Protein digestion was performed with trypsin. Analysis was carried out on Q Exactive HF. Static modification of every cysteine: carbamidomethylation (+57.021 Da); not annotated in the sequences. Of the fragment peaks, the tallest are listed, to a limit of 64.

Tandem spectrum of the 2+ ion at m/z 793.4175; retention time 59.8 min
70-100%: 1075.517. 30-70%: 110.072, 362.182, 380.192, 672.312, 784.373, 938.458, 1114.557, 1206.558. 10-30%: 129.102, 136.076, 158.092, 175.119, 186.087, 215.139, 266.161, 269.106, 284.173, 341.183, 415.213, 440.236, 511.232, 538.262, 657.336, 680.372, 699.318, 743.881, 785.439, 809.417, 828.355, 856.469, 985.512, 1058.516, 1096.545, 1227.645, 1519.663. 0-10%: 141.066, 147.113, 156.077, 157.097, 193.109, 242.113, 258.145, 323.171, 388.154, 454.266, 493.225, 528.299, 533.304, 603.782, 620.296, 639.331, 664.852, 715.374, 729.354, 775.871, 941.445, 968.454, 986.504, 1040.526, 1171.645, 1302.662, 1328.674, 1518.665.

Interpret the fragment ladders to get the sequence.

The precursor, m/z 793.4175 with charge state 2+, has neutral mass 1584.820 Da.

Reading from the C-terminal end, the y series starts at water plus a proton (19.018):
y1 147.113: +128.095 = K
y2 284.173: +137.060 = H
y3 415.213: +131.040 = M
y4 528.299: +113.086 = L/I
y5 657.336: +129.037 = E
y6 785.439: +128.103 = K
y7 856.469: +71.030 = A
y8 985.512: +129.043 = E
y9 1114.557: +129.045 = E
y10 1227.645: +113.088 = L/I
y11 1328.674: +101.029 = T
From the end of the y ladder to the whole peptide (MH+): 257.15 = possibly E + K, or R + T (order not shown)

b ladder (N-terminus first), start = proton (1.007):
b ion 157.097: +156.090 = possibly R, or G + V (order not shown)
b ion 258.145: +101.048 = T
b ion 1302.662: +1044.517 = an unread stretch
From the last b ion up to MH+ less water: 265.16 = possibly H + K (order not shown)

So far the sequence reads (156.090 Da)TTLEEAKELMHK, with masses in place of the unread parts. L is written for L/I.

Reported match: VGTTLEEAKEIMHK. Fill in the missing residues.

VG weighs 156.090, for the gap of 156.090.
The peptide's calculated mass is 1584.818 Da.

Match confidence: secure
Assignments: imm H = 110.07; a2 = 129.10; y1 = 147.11; b2 = 157.10; b3 = 258.15; y2-H2O = 266.16; y2 = 284.17; b4-H2O = 341.18; y3 = 415.21; b5-H2O = 454.27; y4 = 528.30; y5-H2O = 639.33; y5 = 657.34; y11++ = 664.85; y12++ = 715.37; y13++ = 743.88; y6 = 785.44; y7 = 856.47; y8 = 985.51; b10-H2O = 1040.53; y9-H2O = 1096.55; y9 = 1114.56; y10 = 1227.65; b12 = 1302.66; y11 = 1328.67
Looks chimeric with: ELHMHEEFSGLTR, 2+, precursor 793.38. Ions: y1 = 175.12; b3 = 380.19; b4 = 511.23; y5 = 533.30; y6 = 680.37; y7 = 809.42; y8 = 938.46; y9 = 1075.52; y10 = 1206.56